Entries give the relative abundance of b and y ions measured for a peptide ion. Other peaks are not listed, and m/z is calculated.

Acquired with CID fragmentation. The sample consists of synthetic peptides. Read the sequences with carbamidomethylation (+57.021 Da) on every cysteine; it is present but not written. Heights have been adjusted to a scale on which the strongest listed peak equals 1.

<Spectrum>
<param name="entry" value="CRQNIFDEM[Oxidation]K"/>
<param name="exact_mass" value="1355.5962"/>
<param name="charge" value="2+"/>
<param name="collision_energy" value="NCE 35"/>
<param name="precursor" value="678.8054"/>
<m_z>294.148 317.139 343.147 410.200 423.191 445.198 467.714 532.235 538.218 559.241 598.790 605.753 672.325 685.286 798.370 819.393 912.413 934.420 1040.472 1063.463 1210.498</m_z>
<i>0.170 0.025 0.005 0.005 0.226 0.021 0.010 0.064 0.120 0.056 0.012 0.057 0.196 0.055 0.020 0.234 0.014 1.000 0.031 0.452 0.130</i>
<ion>"y2" "b2" "y5 2+" "b6 2+" "y3" "b3" "b7 2+" "b8 2+" "y4" "b4" "y9 2+" "b9 2+" "b5" "y5" "y6" "b6" "y7" "b7" "y8" "b8" "b9"</ion>
</Spectrum>

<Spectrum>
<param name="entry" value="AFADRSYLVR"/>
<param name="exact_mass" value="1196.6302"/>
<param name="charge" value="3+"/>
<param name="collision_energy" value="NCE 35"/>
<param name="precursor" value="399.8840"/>
<m_z>175.119 194.139 219.113 274.187 275.671 281.143 290.150 319.187 324.659 387.271 406.190 454.751 462.732 490.270 512.267 550.335 561.278 563.804 637.367 648.310 811.373 924.457</m_z>
<i>0.004 0.001 0.089 0.008 0.002 0.002 0.007 0.001 0.003 0.023 0.001 0.050 0.006 1.000 0.001 0.004 0.002 0.038 0.002 0.001 0.001 0.001</i>
<ion>"y1" "y3 2+" "b2" "y2" "y4 2+" "b5 2+" "b3" "y5 2+" "b6 2+" "y3" "b7 2+" "y7 2+" "b8 2+" "y8 2+" "b9 2+" "y4" "b5" "y9 2+" "y5" "b6" "b7" "b8"</ion>
</Spectrum>

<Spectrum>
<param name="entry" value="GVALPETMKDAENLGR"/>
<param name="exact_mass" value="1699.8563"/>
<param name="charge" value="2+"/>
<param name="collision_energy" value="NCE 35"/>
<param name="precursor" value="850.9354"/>
<m_z>341.218 345.224 438.271 451.738 459.267 464.252 517.258 557.284 567.314 567.782 588.310 632.304 659.347 668.361 680.830 735.369 737.372 763.880 772.891 774.374 799.402 822.425 902.469 927.497 1033.510 1042.524 1113.561 1134.557 1242.604 1263.600 1356.646 1360.653 1469.730 1473.737 1526.752 1544.774</m_z>
<i>0.027 0.007 0.006 0.003 0.069 0.002 0.006 0.005 0.042 0.042 0.028 0.018 0.186 0.014 1.000 0.004 0.242 0.009 0.214 0.175 0.036 0.136 0.152 0.012 0.081 0.117 0.020 0.096 0.041 0.040 0.003 0.777 0.009 0.013 0.007 0.007</i>
<ion>"b4" "y3" "b5" "y8 2+" "y4" "b9 2+" "y9 2+" "b11 2+" "b6" "y10 2+" "y5" "y11 2+" "y6" "b7" "y12 2+" "b14 2+" "y13 2+" "b15 2+" "y14 2+" "y7" "b8" "y15 2+" "y8" "b9" "y9" "b10" "b11" "y10" "b12" "y11" "b13" "y12" "b14" "y13" "b15" "y14"</ion>
</Spectrum>

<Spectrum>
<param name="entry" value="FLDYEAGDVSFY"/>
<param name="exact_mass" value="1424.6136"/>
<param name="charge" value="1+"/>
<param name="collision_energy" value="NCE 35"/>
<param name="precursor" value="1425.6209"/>
<m_z>416.182 515.250 539.250 630.277 668.293 687.298 739.330 758.336 796.351 887.378 911.378 1010.447 1050.442 1097.479 1165.468 1244.547</m_z>
<i>0.008 0.018 0.058 0.015 0.072 0.090 0.229 0.232 0.077 0.107 0.448 1.000 0.079 0.360 0.044 0.290</i>
<ion>"y3" "y4" "b4" "y5" "b5" "y6" "b6" "y7" "b7" "y8" "b8" "b9" "y9" "b10" "y10" "b11"</ion>
</Spectrum>

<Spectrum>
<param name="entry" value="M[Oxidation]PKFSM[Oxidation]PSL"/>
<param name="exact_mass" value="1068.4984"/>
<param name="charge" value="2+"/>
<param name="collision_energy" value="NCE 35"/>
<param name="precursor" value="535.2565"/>
<m_z>219.134 245.095 260.633 304.149 316.187 373.190 377.667 413.212 426.193 463.222 469.709 520.259 550.254 607.291 697.323 754.326 825.417 851.379 922.470 938.411</m_z>
<i>0.023 0.028 0.001 0.003 0.391 0.015 0.081 0.036 0.052 0.034 1.000 0.030 0.005 0.033 0.024 0.496 0.028 0.003 0.022 0.031</i>
<ion>"y2" "b2" "b4 2+" "b5 2+" "y3" "b3" "b6 2+" "y7 2+" "b7 2+" "y4" "b8 2+" "b4" "y5" "b5" "y6" "b6" "y7" "b7" "y8" "b8"</ion>
</Spectrum>

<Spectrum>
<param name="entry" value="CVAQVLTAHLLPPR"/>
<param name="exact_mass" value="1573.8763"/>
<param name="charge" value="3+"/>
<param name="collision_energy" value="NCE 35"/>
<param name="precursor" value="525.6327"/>
<m_z>175.119 185.116 241.658 260.106 272.172 298.200 331.143 366.729 369.224 402.248 452.772 459.202 482.309 490.753 509.314 547.295 558.270 558.848 595.393 603.837 622.877 652.363 658.396 671.354 707.930 732.452 772.402 803.489 843.439 904.536 980.498 1017.620 1093.582 1116.689</m_z>
<i>0.007 0.002 0.001 0.094 0.017 0.003 0.037 0.032 0.127 0.016 0.096 0.027 0.474 0.031 0.121 0.031 0.018 0.112 0.109 0.018 0.100 0.007 1.000 0.020 0.050 0.025 0.005 0.010 0.004 0.015 0.004 0.006 0.003 0.001</i>
<ion>"y1" "y3 2+" "y4 2+" "b2" "y2" "y5 2+" "b3" "y6 2+" "y3" "y7 2+" "y8 2+" "b4" "y4" "b9 2+" "y9 2+" "b10 2+" "b5" "y10 2+" "y5" "b11 2+" "y11 2+" "b12 2+" "y12 2+" "b6" "y13 2+" "y6" "b7" "y7" "b8" "y8" "b9" "y9" "b10" "y10"</ion>
</Spectrum>

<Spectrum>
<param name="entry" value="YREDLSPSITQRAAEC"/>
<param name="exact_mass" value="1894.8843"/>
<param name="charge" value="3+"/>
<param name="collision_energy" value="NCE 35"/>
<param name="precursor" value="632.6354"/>
<m_z>179.048 225.111 308.091 320.172 339.166 367.666 379.128 382.682 418.190 431.209 449.214 450.165 474.725 474.732 518.248 531.267 564.241 566.774 581.791 606.266 610.290 645.820 666.832 677.325 723.870 724.346 734.325 759.389 764.357 788.867 794.908 835.373 859.429 866.918 948.442 948.457 1035.489 1061.526 1132.542 1162.574</m_z>
<i>0.024 0.001 0.144 0.002 0.001 0.008 0.083 0.009 0.042 0.011 0.002 0.084 0.047 0.047 0.014 0.081 0.022 0.123 0.097 0.088 0.030 0.034 0.005 0.022 0.197 0.223 0.088 0.306 0.135 0.001 0.788 0.149 1.000 0.001 0.035 0.035 0.007 0.031 0.004 0.006</i>
<ion>"y1" "b3 2+" "y2" "b2" "b5 2+" "y6 2+" "y3" "b6 2+" "y7 2+" "b7 2+" "b3" "y4" "b8 2+" "y8 2+" "y9 2+" "b9 2+" "b4" "y10 2+" "b10 2+" "y5" "y11 2+" "b11 2+" "y12 2+" "b5" "b12 2+" "y13 2+" "y6" "b13 2+" "b6" "y14 2+" "b14 2+" "y7" "b15 2+" "y15 2+" "b8" "y8" "y9" "b9" "y10" "b10"</ion>
</Spectrum>

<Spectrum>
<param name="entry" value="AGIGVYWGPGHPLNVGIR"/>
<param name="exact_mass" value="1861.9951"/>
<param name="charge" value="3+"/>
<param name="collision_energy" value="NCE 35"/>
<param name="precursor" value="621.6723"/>
<m_z>242.150 288.203 299.171 336.214 345.224 384.740 398.240 444.293 453.269 481.780 530.307 548.272 558.336 558.817 561.303 651.857 653.341 671.420 710.362 733.389 747.382 759.896 768.473 782.923 804.404 811.434 867.976 896.486 905.532 958.478 1059.606 1095.537 1116.627</m_z>
<i>0.020 0.001 0.022 0.001 0.003 0.013 0.090 0.004 0.025 0.004 0.146 0.017 0.005 0.255 0.067 0.405 0.013 0.004 0.003 1.000 0.070 0.008 0.032 0.176 0.051 0.382 0.021 0.007 0.002 0.006 0.004 0.009 0.001</i>
<ion>"b3" "y2" "b4" "y6 2+" "y3" "y7 2+" "b5" "y4" "y8 2+" "y9 2+" "y10 2+" "b11 2+" "y5" "y11 2+" "b6" "y12 2+" "b13 2+" "y6" "b14 2+" "y13 2+" "b7" "b15 2+" "y7" "y14 2+" "b8" "y15 2+" "y16 2+" "y17 2+" "y8" "b10" "y10" "b11" "y11"</ion>
</Spectrum>